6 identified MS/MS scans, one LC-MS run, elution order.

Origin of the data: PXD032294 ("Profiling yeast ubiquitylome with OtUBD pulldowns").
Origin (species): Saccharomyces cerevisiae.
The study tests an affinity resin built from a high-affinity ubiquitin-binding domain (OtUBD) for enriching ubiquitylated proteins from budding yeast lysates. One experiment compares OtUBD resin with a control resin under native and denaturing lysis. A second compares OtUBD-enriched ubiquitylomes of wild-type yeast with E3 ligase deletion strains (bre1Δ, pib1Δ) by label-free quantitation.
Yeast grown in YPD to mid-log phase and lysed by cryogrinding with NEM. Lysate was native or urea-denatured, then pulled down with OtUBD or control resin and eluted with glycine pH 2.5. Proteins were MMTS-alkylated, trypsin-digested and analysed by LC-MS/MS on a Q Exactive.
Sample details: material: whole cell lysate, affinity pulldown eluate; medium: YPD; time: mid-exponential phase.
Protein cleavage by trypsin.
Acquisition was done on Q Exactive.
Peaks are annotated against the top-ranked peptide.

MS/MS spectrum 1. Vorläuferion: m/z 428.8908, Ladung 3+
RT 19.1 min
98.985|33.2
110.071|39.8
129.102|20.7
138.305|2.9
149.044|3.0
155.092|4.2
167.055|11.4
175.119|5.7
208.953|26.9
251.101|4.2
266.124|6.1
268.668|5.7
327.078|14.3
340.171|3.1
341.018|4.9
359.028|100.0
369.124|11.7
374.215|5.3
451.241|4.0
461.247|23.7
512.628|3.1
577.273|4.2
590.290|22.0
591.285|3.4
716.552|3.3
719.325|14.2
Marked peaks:
110.071 → imm(H)
175.119 → y1
266.124 → b2
374.215 → y3
451.241 → b4
461.247 → y4
590.290 → y5
719.325 → y6
Rank 1: HQGKLEESAQR with an M+2 precursor
ID confidence: secure, 99%
Formula: C52H87N19O19; Explained intensity: 32%; Bond coverage: 7 of 10; Precursor neutral mass: 1283.651 Da (M+2 peak)

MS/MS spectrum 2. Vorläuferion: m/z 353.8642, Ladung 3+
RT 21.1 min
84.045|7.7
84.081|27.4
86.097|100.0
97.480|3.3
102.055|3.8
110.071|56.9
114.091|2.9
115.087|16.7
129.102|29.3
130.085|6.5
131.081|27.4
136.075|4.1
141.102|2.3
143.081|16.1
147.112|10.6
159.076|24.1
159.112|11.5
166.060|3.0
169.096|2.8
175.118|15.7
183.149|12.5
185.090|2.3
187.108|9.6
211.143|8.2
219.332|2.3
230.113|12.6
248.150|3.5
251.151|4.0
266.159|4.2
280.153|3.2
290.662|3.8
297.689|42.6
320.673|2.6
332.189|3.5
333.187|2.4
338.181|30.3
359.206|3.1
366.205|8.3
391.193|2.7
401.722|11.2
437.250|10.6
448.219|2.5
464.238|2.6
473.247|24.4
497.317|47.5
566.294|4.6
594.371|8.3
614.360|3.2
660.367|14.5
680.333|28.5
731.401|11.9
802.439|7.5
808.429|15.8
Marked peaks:
84.045 → imm(E-H2O)
84.081 → imm(K-NH3)
86.097 → imm(L/I)
102.055 → imm(E)
110.071 → imm(H)
136.075 → imm(Y)
175.118 → y1
251.151 → b2
266.159 → HK internal
338.181 → y2
437.250 → y3
464.238 → y7-H2O++
473.247 → y7++
566.294 → y4
680.333 → y5
808.429 → y6
Rank 1: IHKNEVYR with an M+1 precursor
ID confidence: secure, 99%
Formula: C47H75N15O13; Explained intensity: 47%; Bond coverage: 7 of 7; Precursor neutral mass: 1058.571 Da (M+1 peak)

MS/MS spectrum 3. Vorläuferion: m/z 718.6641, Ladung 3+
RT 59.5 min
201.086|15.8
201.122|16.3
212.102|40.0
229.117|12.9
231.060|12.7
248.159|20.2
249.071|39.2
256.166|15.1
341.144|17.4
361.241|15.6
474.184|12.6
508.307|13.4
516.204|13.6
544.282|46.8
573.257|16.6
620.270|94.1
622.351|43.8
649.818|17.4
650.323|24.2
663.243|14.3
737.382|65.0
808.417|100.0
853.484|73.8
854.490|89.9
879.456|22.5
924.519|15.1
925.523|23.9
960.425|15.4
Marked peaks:
212.102 → PN internal
248.159 → y2
341.144 → PNE internal
361.241 → y3
508.307 → y4
620.270 → b6
622.351 → y5
737.382 → y6
808.417 → y7
879.456 → y8
Rank 1: KM[Oxidation]DASAPNESNNAAN[Deamidated]NFLTK
ID confidence: probable, 85%
Other candidates: none of these - outside chance, 15%
Formula: C88H140N26O35S; Precursor mass error: +0.4 ppm; Explained intensity: 48%; Bond coverage: 8 of 19; Precursor neutral mass: 2152.970 Da

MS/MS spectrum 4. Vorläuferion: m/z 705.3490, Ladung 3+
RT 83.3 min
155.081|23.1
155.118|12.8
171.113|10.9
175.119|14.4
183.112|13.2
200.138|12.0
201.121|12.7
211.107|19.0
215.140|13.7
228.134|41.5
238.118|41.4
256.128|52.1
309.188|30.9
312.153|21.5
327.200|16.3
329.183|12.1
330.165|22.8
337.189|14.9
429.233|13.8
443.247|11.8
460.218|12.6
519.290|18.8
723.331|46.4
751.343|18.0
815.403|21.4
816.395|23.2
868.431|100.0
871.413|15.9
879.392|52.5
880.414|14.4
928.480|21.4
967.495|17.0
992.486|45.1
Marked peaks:
155.081 → b2
175.119 → y1
228.134 → a3
238.118 → b3-H2O
256.128 → b3
327.200 → VQV internal
329.183 → TVQ internal
337.189 → b4-H2O
751.343 → y6
815.403 → y7-CH4SO
871.413 → b9
879.392 → y7
928.480 → y8-CH4SO
992.486 → y8
Rank 1: GPTVQVSSDHLIQDM[Oxidation]NLSR with an M+1 precursor
ID confidence: probable, 85%
Other candidates: GPTVQ[Deamidated]VSSDHLIQDM[Oxidation]NLSR - outside chance, 5%
Formula: C87H145N27O32S; Explained intensity: 48%; Bond coverage: 7 of 18; Precursor neutral mass: 2113.025 Da (M+1 peak)

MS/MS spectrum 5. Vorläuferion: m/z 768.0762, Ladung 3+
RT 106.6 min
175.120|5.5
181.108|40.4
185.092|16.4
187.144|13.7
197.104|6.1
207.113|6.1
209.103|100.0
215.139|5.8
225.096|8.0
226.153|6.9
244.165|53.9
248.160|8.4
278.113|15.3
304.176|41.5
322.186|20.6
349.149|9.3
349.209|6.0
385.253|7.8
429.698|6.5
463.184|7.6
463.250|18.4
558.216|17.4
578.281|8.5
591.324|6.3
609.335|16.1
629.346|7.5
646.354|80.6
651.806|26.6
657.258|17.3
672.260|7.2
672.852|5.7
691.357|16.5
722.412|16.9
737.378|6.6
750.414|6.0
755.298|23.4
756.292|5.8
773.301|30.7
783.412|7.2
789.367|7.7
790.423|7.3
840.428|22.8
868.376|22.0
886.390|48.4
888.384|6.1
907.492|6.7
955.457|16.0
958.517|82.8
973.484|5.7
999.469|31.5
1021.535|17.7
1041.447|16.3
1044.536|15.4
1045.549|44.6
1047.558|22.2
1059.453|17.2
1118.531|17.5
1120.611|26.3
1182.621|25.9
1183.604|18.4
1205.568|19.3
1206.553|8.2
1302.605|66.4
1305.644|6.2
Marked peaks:
181.108 → a2
185.092 → SP internal
197.104 → HS-CO internal
209.103 → b2
225.096 → HS internal
248.160 → y2
304.176 → b3-H2O
322.186 → b3
349.209 → y3
463.250 → y4
578.281 → y5
591.324 → b6-H2O
609.335 → b6
629.346 → b13++
672.852 → b14++
691.357 → y6
722.412 → b7
790.423 → y7
907.492 → b10
958.517 → y9
1021.535 → b11
1045.549 → y10
1047.558 → y21++
1120.611 → b12
1182.621 → y11
Rank 1: HALSSLLGGANVHSPAVLN[Deamidated]NTTK
ID confidence: probable, 95%
Formula: C99H164N30O33; Precursor mass error: -0.4 ppm; Explained intensity: 45%; Bond coverage: 15 of 22; Precursor neutral mass: 2301.207 Da

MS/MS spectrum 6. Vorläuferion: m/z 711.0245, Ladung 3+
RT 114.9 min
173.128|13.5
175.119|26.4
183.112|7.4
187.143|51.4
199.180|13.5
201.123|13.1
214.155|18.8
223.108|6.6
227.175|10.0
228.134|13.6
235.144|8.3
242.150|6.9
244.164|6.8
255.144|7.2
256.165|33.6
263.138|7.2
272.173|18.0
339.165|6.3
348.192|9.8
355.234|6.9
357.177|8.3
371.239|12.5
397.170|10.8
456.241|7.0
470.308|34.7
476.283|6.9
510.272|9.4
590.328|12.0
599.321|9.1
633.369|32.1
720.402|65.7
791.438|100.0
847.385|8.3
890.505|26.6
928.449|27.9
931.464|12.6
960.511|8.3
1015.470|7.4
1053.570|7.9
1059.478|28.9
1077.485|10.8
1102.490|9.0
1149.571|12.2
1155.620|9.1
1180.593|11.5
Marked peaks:
175.119 → y1
235.144 → YV-CO internal
255.144 → y2-NH3
263.138 → YV internal
272.173 → y2
371.239 → y3
470.308 → y4
633.369 → y5
720.402 → y6
791.438 → y7
890.505 → y8
1053.570 → y9
1059.478 → b10-H2O
1077.485 → b10
Rank 1: IAQSQTM[Oxidation]AETYVASYVVPR with an M+1 precursor
ID confidence: secure, 99%
Formula: C93H148N24O31S; Explained intensity: 50%; Bond coverage: 9 of 18; Precursor neutral mass: 2130.052 Da (M+1 peak)